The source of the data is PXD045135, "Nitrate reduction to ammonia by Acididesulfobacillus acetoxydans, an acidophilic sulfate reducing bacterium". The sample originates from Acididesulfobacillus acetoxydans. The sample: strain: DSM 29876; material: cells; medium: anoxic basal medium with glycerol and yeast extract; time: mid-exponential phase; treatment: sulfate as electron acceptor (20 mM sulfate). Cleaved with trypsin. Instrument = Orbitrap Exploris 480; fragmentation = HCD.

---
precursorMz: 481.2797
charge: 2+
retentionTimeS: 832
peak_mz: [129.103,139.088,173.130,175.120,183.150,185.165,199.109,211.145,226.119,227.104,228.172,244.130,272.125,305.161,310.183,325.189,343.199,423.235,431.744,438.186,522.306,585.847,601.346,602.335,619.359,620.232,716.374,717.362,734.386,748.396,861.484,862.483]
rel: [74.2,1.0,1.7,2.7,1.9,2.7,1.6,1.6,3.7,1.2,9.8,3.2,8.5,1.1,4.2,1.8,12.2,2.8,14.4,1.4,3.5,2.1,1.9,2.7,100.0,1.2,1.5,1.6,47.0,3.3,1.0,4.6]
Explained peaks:
* 175.120 = y1 +R
* 522.306 = y4 +SIF
* 619.359 = y5 +P
* 310.183 = y5^2
* 734.386 = y6 +D
* 862.483 = y7 +K
* 431.744 = y7^2
* 228.172 = b2 +VK
* 343.199 = b3 +D
* 305.161 = y2-NH3
* 601.346 = y5-H2O
* 602.335 = y5-NH3
* 716.374 = y6-H2O
* 717.362 = y6-NH3
* 423.235 = y7-NH3^2
* 211.145 = b2-NH3
* 325.189 = b3-H2O
* 244.130 = internal KD
Best candidate: VKDPSIFR
Confidence: very high
Other candidates: none found
Molecular formula: C44H72N12O12 | Mass error: +5.8 ppm | Explained intensity: 67% | Taxon: Acididesulfobacillus acetoxydans | Precursor neutral mass: 960.545 Da | Residues whose order the peaks leave open: S5-F7